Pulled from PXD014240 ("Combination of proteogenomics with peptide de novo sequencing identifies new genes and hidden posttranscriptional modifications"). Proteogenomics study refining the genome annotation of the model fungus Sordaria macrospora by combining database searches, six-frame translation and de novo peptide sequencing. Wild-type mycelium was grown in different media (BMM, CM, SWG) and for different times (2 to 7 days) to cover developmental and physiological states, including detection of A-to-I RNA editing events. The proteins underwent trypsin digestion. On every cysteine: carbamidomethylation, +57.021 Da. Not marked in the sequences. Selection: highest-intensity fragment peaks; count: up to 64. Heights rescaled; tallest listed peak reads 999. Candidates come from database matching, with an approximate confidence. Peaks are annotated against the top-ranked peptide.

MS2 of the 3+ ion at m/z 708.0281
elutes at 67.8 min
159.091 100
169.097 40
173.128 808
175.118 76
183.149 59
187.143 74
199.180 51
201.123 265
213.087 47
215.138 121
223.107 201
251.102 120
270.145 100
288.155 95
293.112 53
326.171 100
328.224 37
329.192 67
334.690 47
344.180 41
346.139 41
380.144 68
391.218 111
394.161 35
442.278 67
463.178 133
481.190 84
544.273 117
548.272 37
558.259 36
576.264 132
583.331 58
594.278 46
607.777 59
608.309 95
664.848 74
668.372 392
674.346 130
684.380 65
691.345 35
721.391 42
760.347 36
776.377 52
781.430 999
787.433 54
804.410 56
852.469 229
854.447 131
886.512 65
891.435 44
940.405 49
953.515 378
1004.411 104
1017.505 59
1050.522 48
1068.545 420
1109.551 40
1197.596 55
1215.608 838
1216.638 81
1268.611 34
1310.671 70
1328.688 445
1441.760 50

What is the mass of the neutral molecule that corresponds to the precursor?
Neutral mass = 3 × (m/z − 1.00728) = 2121.062 Da.

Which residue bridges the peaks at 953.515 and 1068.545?
Difference 115.030, in line with aspartate (D) (residue mass 115.027).

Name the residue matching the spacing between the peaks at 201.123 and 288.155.
Delta = 87.032; match: serine (S) (residue mass 87.032).

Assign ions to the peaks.
175.118,y1 +R
583.331,y5
684.380,y6 +T
781.430,y7 +P
391.218,y7²⁺
852.469,y8 +A
953.515,y9 +T
1068.545,y10 +D
1215.608,y11 +F
608.309,y11²⁺
1328.688,y12 +I
664.848,y12²⁺
721.391,y13²⁺ +I
201.123,b2 +SL
288.155,b3 +S
1050.522,y10-H2O
1197.596,y11-H2O
1310.671,y12-H2O
270.145,b3-H2O
776.377,b7-H2O
173.128,a2
169.097,int. AP
187.143,int. TI-CO
215.138,int. TI
223.107,int. SY-CO
251.102,int. SY
293.112,int. YE
326.171,int. ETI-H2O
328.224,int. TII
344.180,int. ETI
380.144,int. SYE
394.161,int. YET
481.190,int. SYET

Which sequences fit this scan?
* SLSYETIIFDTAPTGHTLR - 90%
Apparently also in the isolation window: SNKDVPYSLTYWPEIPGR/3 at m/z 708.02, with y3 329.192, y4 442.278, b5 544.273, y6 668.372, y7 854.447, b11 1268.611